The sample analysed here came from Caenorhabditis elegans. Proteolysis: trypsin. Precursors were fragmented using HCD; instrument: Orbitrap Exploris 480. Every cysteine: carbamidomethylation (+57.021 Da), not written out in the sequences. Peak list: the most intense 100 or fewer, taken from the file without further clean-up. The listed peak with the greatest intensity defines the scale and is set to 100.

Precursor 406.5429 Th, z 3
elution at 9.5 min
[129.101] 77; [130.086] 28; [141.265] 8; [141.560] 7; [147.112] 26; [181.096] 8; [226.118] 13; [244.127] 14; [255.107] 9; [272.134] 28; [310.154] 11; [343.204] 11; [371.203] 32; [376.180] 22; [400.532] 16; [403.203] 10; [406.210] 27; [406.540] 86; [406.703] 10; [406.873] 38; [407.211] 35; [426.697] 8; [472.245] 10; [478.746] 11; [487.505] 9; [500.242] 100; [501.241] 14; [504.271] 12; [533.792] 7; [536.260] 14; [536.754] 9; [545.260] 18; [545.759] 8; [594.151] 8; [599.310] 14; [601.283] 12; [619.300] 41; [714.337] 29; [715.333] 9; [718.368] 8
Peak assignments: y1 = 147.112, y3 = 376.180, y4 = 504.271, y5 = 619.300, y5^2 = 310.154, y6 = 718.368, b2 = 272.134, b3 = 371.203, b4 = 500.242, b5 = 599.310, b6 = 714.337, y1-H2O = 129.101, y1-NH3 = 130.086, y2-H2O = 244.127, b2-NH3 = 255.107, a3 = 343.204, a4 = 472.245, prec-H2O^3 = 400.532, prec^3 = 406.540, prec^3 M+1 = 406.873, prec^3 M+2 = 407.211, b4 M+1 = 501.241
Best match: DRVEVDKNDK
Conf.: confident, 99%
Other contenders: -
Formula: C49H84N16O20 | Calculated monoisotopic mass: 1216.6048 Da | Precursor error: +1.7 ppm | Intensity explained: 77% | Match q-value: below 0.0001